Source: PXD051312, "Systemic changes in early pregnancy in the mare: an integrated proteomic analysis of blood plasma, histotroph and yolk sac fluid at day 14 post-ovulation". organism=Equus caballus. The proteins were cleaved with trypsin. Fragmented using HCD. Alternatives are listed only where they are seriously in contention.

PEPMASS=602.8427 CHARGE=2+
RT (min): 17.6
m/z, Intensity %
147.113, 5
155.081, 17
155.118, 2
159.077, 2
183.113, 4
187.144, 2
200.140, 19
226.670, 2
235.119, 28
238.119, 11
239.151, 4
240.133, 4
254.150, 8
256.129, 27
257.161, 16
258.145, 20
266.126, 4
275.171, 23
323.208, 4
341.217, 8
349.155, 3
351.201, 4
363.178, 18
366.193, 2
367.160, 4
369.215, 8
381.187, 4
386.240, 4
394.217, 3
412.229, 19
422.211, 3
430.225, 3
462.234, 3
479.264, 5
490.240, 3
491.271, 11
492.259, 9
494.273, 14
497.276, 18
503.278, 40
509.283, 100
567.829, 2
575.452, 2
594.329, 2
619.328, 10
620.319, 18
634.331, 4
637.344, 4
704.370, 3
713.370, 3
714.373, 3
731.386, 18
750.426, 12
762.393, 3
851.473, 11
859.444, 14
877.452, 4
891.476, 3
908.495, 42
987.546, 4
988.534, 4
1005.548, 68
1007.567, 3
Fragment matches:
147.113 → y1 +K
275.171 → y2 +Q
412.229 → y3 +H
509.283 → y4 +P
637.344 → y5 +Q
750.426 → y6 +I
851.473 → y7 +T
908.495 → y8 +G
1005.548 → y9 +P
503.278 → y9++
200.140 → b2 +AK
257.161 → y2-H2O
258.145 → y2-NH3
394.217 → y3-H2O
491.271 → y4-H2O
492.259 → y4-NH3
620.319 → y5-NH3
891.476 → y8-NH3
987.546 → y9-H2O
494.273 → y9-H2O++
183.113 → b2-NH3
594.329 → precursor-NH3++
155.081 → internal-PG
159.077 → internal-GT
235.119 → internal-PH
238.119 → internal-PGT-H2O
256.129 → internal-PGT
266.126 → internal-HQ
363.178 → internal-QPH
369.215 → internal-PGTI
497.276 → internal-PGTIQ
Putative peptide: AKPGTIQPHQK
Reliability: almost certain
Modifications: none
Elemental formula: C53H89N17O15
Precursor mass error: -1.3 ppm
Share of listed intensity explained: 80%
Bonds covered: 9 of 10
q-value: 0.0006
From protein: Elongation factor Tu (TUFM, F7E244)
Organism: Equus caballus
Observed mass: 1203.671 Da
Stretches of unproven order: A1-K2